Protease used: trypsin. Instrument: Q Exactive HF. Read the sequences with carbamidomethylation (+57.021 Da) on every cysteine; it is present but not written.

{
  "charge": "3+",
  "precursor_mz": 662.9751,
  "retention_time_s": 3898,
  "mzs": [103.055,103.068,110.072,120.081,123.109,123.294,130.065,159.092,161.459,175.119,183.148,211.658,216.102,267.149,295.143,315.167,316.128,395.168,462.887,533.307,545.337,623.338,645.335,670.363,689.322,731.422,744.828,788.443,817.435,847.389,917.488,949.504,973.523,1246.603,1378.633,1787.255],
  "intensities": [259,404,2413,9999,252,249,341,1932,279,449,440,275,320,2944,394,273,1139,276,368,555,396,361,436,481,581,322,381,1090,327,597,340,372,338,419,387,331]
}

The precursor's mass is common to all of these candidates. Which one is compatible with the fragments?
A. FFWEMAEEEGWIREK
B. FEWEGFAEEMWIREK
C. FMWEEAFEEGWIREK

A fits best.

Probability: 99%
Annotation: 120.081 [F immonium], 159.092 [W immonium], 267.149 [a2], 295.143 [b2], 316.128 [WE internal], 545.337 [y4], 689.322 [y11^2+], 731.422 [y5], 744.828 [y12-18^2+], 788.443 [y6], 847.389 [b13-18^2+], 917.488 [y7], 1246.603 [y10]